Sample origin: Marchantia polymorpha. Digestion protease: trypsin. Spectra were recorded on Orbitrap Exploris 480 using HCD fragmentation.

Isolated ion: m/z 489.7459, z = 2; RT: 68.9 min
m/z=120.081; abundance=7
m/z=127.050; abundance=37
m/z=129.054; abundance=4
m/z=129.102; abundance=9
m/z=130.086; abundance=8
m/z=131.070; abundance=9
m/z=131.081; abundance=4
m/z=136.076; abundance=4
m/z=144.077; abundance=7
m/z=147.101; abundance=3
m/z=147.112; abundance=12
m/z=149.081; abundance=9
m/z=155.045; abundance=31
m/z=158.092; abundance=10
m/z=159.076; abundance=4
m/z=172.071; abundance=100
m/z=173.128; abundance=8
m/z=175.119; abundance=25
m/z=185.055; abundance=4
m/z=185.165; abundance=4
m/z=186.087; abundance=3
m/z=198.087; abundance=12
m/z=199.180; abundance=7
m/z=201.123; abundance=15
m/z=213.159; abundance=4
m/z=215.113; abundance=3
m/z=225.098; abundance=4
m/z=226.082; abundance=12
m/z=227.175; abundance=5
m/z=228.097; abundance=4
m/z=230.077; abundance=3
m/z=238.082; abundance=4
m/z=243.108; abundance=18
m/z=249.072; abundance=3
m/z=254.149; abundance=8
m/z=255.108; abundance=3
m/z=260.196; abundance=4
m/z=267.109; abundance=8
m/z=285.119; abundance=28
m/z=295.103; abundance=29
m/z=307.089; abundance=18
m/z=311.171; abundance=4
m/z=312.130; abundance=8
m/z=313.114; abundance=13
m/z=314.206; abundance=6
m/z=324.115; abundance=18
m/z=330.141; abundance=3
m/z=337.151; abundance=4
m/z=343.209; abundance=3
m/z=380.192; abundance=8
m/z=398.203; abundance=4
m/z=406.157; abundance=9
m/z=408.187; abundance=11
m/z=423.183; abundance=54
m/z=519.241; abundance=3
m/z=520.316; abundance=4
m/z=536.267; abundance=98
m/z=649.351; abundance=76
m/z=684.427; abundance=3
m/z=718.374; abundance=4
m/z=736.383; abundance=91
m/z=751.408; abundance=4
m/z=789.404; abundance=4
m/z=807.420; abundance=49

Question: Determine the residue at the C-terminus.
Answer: Arginine (R)

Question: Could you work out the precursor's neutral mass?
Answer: 977.477 Da, found by subtracting 1.00728 from the m/z and multiplying the difference by 2.

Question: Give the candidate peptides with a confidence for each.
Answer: GNASLIVC[Methylthio]R, 99%

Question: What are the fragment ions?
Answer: b_2+ = 172.071, y_4+ = 536.267, y_6+ = 736.383, y_5+ = 649.351, y_3+ = 423.183, y_7+ = 807.420, b_2-NH3+ = 155.045, y_1+ = 175.119, y_2-NH3+ = 307.089, y_2+ = 324.115, b_3+ = 243.108, internal-SL = 201.123, b_4-NH3+ = 313.114, b_3-NH3+ = 226.082, y_1-NH3+ = 158.092, y_3-NH3+ = 406.157, b_4-H2O+ = 312.130, internal-SL-CO = 173.128, internal-LI-CO = 199.180, a_2+ = 144.077, internal-SLI = 314.206, internal-LI = 227.175, internal-IV-CO = 185.165, y_6-H2O+ = 718.374, internal-IV = 213.159, internal-AS-CO = 131.081, internal-AS = 159.076, y_7-H2O+ = 789.404, b_3-H2O+ = 225.098, internal-VC[Methylthio] = 249.072, y_4-NH3+ = 519.241, internal-NA = 186.087, a_3+ = 215.113, b_4+ = 330.141

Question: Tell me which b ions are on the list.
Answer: b2, b3 and b4.

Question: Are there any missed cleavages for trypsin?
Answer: None present.

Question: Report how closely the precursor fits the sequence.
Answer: Calculation gives m/z 489.7466, hence an error of -1.4 ppm.

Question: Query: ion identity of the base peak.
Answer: The peak at m/z 172.071 belongs to b_2+, i.e. the first 2 residues (GN), charge 1+.